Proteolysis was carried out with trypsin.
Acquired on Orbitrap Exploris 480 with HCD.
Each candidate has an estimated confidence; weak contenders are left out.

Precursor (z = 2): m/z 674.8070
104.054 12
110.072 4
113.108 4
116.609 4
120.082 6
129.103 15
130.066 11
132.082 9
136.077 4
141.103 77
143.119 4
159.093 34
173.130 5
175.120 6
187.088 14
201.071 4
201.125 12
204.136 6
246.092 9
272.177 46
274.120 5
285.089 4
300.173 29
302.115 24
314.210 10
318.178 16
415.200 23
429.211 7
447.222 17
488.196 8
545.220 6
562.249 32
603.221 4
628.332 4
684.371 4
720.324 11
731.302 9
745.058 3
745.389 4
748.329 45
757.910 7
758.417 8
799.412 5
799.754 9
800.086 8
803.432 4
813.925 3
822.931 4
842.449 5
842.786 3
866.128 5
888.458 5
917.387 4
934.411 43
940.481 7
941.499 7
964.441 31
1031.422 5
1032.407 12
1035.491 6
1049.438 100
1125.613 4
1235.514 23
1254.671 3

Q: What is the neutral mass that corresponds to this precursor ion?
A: With 1.00728 as the proton mass, (m/z − 1.00728) × 2 = 1347.599 Da.

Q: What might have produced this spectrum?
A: {"IWDWWDENGK": 0.99}

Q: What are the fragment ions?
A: y2 at 204.136, y3 at 318.178, y4 at 447.222, y5 at 562.249, y6 at 748.329, y7 at 934.411, y8 at 1049.438, y9 at 1235.514, b2 at 300.173, b3 at 415.200, b7 at 1031.422, y1-18 at 129.103, y4-18 at 429.211, y5-17 at 545.220, y6-17 at 731.302, y7-17 at 917.387, y8-17 at 1032.407, a2 at 272.177, int. WD-28 at 274.120, int. WD at 302.115, int. WDW at 488.196, int. DWWD at 603.221, imm W at 159.093

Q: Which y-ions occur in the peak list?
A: y2, y3, y4, y5, y6, y7, y8 and y9.

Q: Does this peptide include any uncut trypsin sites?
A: None.

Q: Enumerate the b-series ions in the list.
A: b2, b3 and b7.

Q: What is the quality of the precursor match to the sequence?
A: Calc. m/z 674.8015, error +8.2 ppm.